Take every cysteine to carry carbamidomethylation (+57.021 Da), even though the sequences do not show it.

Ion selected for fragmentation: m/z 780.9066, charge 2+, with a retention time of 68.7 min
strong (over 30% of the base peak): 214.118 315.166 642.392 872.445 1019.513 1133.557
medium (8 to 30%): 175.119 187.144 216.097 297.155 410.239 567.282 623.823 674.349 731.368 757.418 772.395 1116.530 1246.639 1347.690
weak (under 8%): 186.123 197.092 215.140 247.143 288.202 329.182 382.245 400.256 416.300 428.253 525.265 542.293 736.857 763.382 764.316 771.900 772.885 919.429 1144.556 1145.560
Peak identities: 175.119 -> y1 +R; 288.202 -> y2 +I; 416.300 -> y3 +K; 642.392 -> y5 +PE; 757.418 -> y6 +D; 872.445 -> y7 +D; 1019.513 -> y8 +F; 1133.557 -> y9 +N; 567.282 -> y9^2+; 1246.639 -> y10 +I; 623.823 -> y10^2+; 1347.690 -> y11 +T; 674.349 -> y11^2+; 731.368 -> y12^2+ +N; 214.118 -> b2 +VN; 315.166 -> b3 +T; 428.253 -> b4 +I; 542.293 -> b5 +N; 1116.530 -> y9-NH3; 197.092 -> b2-NH3; 297.155 -> b3-H2O; 410.239 -> b4-H2O; 525.265 -> b5-NH3; 186.123 -> a2; 400.256 -> a4; 771.900 -> prec-H2O^2+; 772.395 -> prec-NH3^2+; 187.144 -> int. TI-CO; 215.140 -> int. TI; 216.097 -> int. NT; 329.182 -> int. NTI
Candidate peptides:
* VNTINFDDPEKIR, secure, 99%
PTMs: none
Elemental formula: C68H109N19O23
Precursor mass error: +2.7 ppm
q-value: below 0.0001
Neutral mass: 1559.799 Da
Order not shown by the fragments: P9-E10

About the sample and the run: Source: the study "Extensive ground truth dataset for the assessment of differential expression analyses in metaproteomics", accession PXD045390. Peptides were generated by digestion with trypsin. Spectra were acquired by HCD fragmentation; the instrument was Orbitrap Exploris 480.